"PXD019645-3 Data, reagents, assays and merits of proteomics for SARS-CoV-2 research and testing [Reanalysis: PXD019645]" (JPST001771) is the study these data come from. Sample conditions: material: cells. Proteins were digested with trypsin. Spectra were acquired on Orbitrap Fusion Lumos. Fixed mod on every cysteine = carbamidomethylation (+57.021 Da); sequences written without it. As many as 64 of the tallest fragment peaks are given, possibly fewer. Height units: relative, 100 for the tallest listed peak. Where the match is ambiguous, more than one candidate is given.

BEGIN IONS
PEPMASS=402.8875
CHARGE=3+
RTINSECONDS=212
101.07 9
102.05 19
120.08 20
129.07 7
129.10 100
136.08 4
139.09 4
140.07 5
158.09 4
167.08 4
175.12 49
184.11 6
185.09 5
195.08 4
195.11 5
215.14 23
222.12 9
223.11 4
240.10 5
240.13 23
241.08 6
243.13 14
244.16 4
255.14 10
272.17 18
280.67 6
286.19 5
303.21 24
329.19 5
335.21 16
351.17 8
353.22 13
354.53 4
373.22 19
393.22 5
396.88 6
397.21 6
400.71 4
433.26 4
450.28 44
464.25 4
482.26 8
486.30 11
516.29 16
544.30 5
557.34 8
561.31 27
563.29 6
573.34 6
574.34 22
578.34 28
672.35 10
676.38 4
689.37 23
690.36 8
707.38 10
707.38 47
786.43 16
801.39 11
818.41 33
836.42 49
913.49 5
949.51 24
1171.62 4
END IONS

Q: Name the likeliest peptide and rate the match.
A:
1. EKLEEQFKR - 99%

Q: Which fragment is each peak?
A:
- y1, 175.12
- y2, 303.21
- y3, 450.28
- y4, 578.34
- y5, 707.38
- y6, 836.42
- y7, 949.51
- y1-NH3, 158.09
- y2-NH3, 286.19
- y3-NH3, 433.26
- y4-NH3, 561.31
- y5-H2O, 689.37
- y6-H2O, 818.41
- b2-H2O, 240.13
- b3-H2O, 353.22
- b4-H2O, 482.26
- a1, 102.05
- precursor-H2O^3, 396.88
- precursor-NH3^3, 397.21
- internal LE-CO, 215.14
- internal LE, 243.13
- imm. Q, 101.07
- imm. F, 120.08

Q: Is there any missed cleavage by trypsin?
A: The count is 2, after K2 and K8.

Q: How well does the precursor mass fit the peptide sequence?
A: Error +0.2 ppm vs. calculated m/z 402.8874.

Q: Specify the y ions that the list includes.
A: y1, y2, y3, y4, y5, y6 and y7.